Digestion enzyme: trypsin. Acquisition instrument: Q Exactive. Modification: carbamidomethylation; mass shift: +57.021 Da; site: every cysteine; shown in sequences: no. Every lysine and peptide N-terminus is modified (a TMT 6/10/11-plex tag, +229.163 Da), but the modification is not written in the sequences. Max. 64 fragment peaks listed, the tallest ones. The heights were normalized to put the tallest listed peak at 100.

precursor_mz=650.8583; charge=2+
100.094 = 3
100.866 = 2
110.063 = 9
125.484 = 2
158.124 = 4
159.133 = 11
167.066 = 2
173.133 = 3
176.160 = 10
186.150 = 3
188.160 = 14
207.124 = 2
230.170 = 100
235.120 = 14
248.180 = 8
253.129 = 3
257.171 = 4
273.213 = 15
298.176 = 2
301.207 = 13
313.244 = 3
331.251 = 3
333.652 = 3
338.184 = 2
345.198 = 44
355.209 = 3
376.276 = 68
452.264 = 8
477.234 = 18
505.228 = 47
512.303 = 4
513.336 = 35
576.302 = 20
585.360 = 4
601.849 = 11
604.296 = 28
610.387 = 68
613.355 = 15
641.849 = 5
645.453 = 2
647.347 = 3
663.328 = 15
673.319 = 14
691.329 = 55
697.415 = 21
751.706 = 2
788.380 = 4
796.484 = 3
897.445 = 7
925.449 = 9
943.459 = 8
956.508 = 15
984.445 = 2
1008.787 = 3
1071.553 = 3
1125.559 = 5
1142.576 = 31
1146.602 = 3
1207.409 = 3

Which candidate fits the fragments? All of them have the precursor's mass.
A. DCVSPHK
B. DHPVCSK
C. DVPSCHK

Answer: A
Counting the matched b and y ions gives 11 for A, 4 for B and 6 for C.

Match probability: 0.99
Interpreted peaks:
| m/z | ion |
|---|---|
| 376.276 | y1 |
| 513.336 | y2 |
| 610.387 | y3 |
| 697.415 | y4 |
| 796.484 | y5 |
| 345.198 | b1 |
| 505.228 | b2 |
| 604.296 | b3 |
| 691.329 | b4 |
| 788.380 | b5 |
| 925.449 | b6 |
| 673.319 | b4-H2O |
| 477.234 | a2 |
| 576.302 | a3 |
| 897.445 | a6 |
| 641.849 | parent-H2O^2 |
| 207.124 | PH-CO internal |
| 235.120 | PH internal |
| 230.170 | whole tag |